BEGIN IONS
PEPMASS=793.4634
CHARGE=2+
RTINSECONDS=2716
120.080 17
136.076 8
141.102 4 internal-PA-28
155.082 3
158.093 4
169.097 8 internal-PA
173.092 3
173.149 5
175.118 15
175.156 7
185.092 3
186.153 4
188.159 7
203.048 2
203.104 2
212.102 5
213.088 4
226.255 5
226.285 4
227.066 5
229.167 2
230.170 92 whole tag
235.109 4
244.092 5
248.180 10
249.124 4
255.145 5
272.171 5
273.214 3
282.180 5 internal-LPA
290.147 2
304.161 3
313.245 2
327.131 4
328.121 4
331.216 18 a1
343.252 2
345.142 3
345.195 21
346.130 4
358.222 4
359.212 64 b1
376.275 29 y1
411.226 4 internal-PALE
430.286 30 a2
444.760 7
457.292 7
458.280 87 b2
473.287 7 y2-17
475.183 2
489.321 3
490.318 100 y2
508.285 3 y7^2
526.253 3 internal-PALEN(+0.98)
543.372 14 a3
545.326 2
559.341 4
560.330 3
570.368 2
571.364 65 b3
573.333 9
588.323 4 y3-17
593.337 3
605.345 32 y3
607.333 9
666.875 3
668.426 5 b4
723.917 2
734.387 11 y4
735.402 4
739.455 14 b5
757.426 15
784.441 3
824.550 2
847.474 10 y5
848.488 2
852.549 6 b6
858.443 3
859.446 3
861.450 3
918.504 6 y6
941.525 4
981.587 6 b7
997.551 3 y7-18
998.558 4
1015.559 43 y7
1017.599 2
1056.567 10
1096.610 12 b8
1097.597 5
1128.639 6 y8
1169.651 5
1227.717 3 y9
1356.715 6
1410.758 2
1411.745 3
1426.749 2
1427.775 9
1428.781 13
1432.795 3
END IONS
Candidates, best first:
  (+229.16)-EVLPALEN(+0.98)NK(+229.16), probability 99%
Theoretical neutral mass: 1584.9129 Da
Error: -0.4 ppm
Explained intensity: 66%
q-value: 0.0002
Precursor neutral mass: 1584.912 Da

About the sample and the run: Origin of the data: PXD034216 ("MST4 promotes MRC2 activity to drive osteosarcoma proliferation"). The sample under study is from Homo sapiens. The sample: strain: SaOS-2; material: osteosarcoma cells; tmt mix: MST4 overexpression and empty vector control, three replicates each. Proteolysis was carried out with trypsin. Note that the data were acquired on Orbitrap Fusion with HCD fragmentation.